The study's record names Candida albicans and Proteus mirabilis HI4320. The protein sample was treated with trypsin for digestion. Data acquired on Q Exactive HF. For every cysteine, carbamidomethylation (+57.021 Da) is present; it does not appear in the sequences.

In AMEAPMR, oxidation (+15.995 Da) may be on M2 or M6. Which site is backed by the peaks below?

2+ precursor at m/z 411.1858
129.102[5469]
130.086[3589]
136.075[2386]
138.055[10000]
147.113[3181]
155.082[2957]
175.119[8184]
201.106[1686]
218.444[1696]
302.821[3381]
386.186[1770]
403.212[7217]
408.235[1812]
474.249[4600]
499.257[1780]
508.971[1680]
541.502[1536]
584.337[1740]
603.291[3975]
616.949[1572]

The modification is located at M2, i.e. AM(ox)EAPMR. The site that agrees with y3 at 403.212, y4 at 474.249 and y5 at 603.291 is M2 and not M6.

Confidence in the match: almost certain, 99%
Assigned peaks: 155.082 = b2-CH4SO, 175.119 = y1, 386.186 = y3-NH3, 403.212 = y3, 474.249 = y4, 603.291 = y5